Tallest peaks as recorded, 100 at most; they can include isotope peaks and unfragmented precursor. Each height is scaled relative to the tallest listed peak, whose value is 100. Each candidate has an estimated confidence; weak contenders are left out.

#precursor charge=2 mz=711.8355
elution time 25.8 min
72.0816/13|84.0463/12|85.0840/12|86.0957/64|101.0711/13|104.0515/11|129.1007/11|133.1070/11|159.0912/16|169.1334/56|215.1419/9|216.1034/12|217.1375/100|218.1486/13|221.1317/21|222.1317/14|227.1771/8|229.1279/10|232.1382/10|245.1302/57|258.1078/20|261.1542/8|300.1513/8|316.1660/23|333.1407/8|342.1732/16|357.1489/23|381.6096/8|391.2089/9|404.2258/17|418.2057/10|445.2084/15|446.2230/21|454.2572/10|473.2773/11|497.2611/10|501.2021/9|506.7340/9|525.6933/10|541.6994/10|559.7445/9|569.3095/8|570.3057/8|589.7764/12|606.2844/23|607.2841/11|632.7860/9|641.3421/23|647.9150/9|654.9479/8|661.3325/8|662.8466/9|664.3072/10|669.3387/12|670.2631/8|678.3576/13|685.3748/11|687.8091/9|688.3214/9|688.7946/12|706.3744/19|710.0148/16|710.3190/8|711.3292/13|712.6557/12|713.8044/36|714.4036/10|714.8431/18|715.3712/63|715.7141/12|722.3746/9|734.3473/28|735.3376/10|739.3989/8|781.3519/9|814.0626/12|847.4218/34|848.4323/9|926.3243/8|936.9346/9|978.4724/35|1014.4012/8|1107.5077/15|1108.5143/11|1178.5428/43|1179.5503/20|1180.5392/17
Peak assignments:
218.1486 y2
404.2258 y3
606.2844 y5
734.3473 y6
847.4218 y7
978.4724 y8
1107.5077 y9
1178.5428 y10
589.7764 y10^2
245.1302 b2
316.1660 b3
445.2084 b4
129.1007 y1-H2O
217.1375 a2
86.0957 imm L/I
101.0711 imm Q
104.0515 imm M
159.0912 imm W
607.2841 y5 M+1
848.4323 y7 M+1
1108.5143 y9 M+1
1179.5503 y10 M+1
Peptide candidates:
1. LMAEMLQSDWAK (low)
2. LMAEMIQSDWAK (low)
The sequence fits with Ile and with Leu.
Neutral mass: 1421.656 Da

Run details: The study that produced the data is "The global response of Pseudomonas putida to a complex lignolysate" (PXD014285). Biological source: Pseudomonas putida KT2440. Recorded for this sample: strain: KT2440; material: cell pellet; time: 10 hours. Digestion was done with trypsin. The peptides were measured on 6550 iFunnel Q-TOF LC/MS.